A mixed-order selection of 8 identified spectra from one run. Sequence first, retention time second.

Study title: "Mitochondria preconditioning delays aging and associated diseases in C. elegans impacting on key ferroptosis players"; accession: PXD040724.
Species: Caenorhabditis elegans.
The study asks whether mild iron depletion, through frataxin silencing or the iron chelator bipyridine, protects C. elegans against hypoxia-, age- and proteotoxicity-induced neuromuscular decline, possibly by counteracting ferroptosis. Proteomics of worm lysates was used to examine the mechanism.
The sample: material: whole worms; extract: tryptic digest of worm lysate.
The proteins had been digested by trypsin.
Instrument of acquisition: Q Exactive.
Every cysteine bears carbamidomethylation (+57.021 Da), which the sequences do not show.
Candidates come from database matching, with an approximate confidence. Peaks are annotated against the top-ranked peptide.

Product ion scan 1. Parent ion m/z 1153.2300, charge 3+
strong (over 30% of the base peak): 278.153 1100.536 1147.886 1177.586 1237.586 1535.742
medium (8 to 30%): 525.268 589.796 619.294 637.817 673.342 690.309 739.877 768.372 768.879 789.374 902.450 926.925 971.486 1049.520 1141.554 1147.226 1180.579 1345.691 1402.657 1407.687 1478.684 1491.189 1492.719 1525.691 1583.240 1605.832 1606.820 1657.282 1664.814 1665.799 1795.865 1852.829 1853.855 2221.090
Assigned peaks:
  278.153 y2
  971.486 y8
  1100.536 y9
  1237.586 y10
  619.294 y10(2+)
  1407.687 y12
  739.877 y13(2+)
  1535.742 y14
  768.372 y14(2+)
  1664.814 y15
  1795.865 y16
  1852.829 y17
  926.925 y17(2+)
  690.309 b5
  789.374 b6
  902.450 b7
  1049.520 b8
  525.268 b8(2+)
  1177.586 b9
  637.817 b10(2+)
  1345.691 b11
  673.342 b11(2+)
  1492.719 b12
  1605.832 b13
  2221.090 b20
  1525.691 b27-NH3(2+)
  1147.226 p-H2O(3+)
  768.879 y14(2+)+i
Top hit: FRCPEVLFQPAFIGMEGAGIHETTYQSIMK
Reliability: confident
Competing matches: none
Retention time: 144.5 min

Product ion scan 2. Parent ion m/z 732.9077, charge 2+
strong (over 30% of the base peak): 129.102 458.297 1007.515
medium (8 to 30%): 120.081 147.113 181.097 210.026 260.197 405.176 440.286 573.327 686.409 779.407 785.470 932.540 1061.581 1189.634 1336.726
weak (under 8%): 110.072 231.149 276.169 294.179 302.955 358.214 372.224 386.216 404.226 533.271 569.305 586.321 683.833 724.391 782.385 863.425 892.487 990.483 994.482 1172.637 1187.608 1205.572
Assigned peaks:
  147.113 y1
  260.197 y2
  458.297 y4
  573.327 y5
  686.409 y6
  785.470 y7
  932.540 y8
  1061.581 y9
  1189.634 y10
  1336.726 y11
  276.169 b2
  404.226 b3
  533.271 b4
  779.407 b6
  892.487 b7
  1007.515 b8
  129.102 y1-H2O
  440.286 y4-H2O
  1172.637 y10-NH3
  586.321 y10-H2O(2+)
  386.216 b3-H2O
  990.483 b8-NH3
  1187.608 b10-H2O
  724.391 p-NH3(2+)
  405.176 internal FQE
  120.081 Imm-F
Top hit: KFQEFVLDPTLK
Reliability: confident
Competing matches: none
Retention time: 97.9 min

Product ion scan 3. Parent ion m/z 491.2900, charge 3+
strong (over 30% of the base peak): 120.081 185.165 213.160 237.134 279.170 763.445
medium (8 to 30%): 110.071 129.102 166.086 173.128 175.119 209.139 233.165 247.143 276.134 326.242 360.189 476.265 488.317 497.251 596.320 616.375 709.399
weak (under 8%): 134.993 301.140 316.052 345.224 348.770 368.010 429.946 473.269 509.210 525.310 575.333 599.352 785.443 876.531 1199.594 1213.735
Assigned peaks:
  175.119 y1
  488.317 y4
  616.375 y5
  763.445 y6
  876.531 y7
  237.134 b2
  497.251 b4
  596.320 b5
  709.399 b6
  599.352 y5-NH3
  209.139 a2
  185.165 internal VI-CO
  213.160 internal VI
  276.134 internal FQ
  360.189 internal VPY
  110.071 Imm-H
  120.081 Imm-F
Top hit: HVPYVIFQSLLR
Reliability: fairly confident
Competing matches: none
Retention time: 127.1 min

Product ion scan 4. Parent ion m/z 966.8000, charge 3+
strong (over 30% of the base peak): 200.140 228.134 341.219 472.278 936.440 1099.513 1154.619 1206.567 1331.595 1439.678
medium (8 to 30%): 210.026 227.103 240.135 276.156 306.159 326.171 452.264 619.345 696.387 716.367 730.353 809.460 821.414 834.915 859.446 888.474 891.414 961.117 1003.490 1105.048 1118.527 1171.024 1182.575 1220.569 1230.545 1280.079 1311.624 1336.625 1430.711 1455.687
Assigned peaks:
  276.156 y2
  472.278 y4
  619.345 y5
  821.414 y7
  936.440 y8
  1099.513 y9
  1230.545 y10
  1331.595 y11
  730.353 y12(2+)
  228.134 b2
  341.219 b3
  696.387 b6
  809.460 b7
  1182.575 b10
  1311.624 b11
  1439.678 b12
  834.915 b14(2+)
  891.414 b15-H2O(2+)
  200.140 a2
  961.117 p-NH3(3+)
  326.171 internal PVE
Top hit: NLLFAHLEEDEQKTMYDAMFPVEK
Reliability: confident
Competing matches: none
Retention time: 145.4 min

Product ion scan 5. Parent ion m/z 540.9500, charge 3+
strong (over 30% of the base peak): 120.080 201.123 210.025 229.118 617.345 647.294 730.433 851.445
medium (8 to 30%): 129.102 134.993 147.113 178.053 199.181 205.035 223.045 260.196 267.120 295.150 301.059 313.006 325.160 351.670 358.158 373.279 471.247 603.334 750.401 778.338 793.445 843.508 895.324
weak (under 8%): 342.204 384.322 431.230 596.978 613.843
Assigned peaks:
  147.113 y1
  260.196 y2
  373.279 y3
  617.345 y5
  730.433 y6
  843.508 y7
  647.294 b5
  778.338 b6
  129.102 y1-H2O
  342.204 internal IID
  358.158 internal IDE
  471.247 internal IIDE
  120.080 Imm-F
Top hit: YAHQFMIIDELLK
Reliability: fairly confident
Competing matches: none
Retention time: 137.5 min

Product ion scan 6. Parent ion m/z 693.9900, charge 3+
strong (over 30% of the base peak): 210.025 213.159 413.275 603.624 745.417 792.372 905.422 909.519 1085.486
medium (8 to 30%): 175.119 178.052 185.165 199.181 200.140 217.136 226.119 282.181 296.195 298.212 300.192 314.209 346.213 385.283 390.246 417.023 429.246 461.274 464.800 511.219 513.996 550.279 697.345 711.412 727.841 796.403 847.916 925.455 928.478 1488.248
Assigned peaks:
  175.119 y1
  390.246 y3
  550.279 y4
  697.345 y5
  925.455 y7
  1085.486 y8
  727.841 y12(2+)
  792.372 y13(2+)
Top hit: VGDPQEANAICEVFCSKR
Reliability: confident
Competing matches: none
Retention time: 96.8 min

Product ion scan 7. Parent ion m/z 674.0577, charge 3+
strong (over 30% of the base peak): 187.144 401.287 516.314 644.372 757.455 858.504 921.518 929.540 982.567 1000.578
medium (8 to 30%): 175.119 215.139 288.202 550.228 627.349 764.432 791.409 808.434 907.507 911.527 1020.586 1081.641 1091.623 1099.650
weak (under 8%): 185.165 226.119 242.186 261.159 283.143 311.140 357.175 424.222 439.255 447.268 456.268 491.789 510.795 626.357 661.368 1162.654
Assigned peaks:
  175.119 y1
  288.202 y2
  401.287 y3
  516.314 y4
  644.372 y5
  757.455 y6
  858.504 y7
  929.540 y8
  1000.578 y9
  1099.650 y10
  242.186 b2
  661.368 b5
  808.434 b6
  921.518 b7
  1020.586 b8
  510.795 b8(2+)
  1091.623 b9
  1162.654 b10
  626.357 y5-H2O
  627.349 y5-NH3
  911.527 y8-H2O
  456.268 y8-H2O(2+)
  982.567 y9-H2O
  491.789 y9-H2O(2+)
  1081.641 y10-H2O
  791.409 b6-NH3
  187.144 internal TL-CO
  215.139 internal TL
  261.159 internal FL
  283.143 internal YF-CO
  311.140 internal YF
  357.175 internal LQD
  424.222 internal YFL
Top hit: LKQQYFLVAATLQDIIR
Reliability: confident
Competing matches: none
Retention time: 154.6 min

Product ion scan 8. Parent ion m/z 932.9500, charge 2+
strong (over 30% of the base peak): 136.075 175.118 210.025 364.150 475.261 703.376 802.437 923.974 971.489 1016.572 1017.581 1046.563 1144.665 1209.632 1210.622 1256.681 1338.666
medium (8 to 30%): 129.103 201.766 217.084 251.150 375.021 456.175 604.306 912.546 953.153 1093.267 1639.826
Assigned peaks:
  175.118 y1
  475.261 y4
  604.306 y5
  703.376 y6
  802.437 y7
  1046.563 y9
  1209.632 y10
  1338.666 y11
  217.084 b2
  364.150 b3
  456.175 internal YEY
  136.075 Imm-Y
Top hit: TDFYEYLMVVENSVR
Reliability: fairly confident
Competing matches: none
Retention time: 183.3 min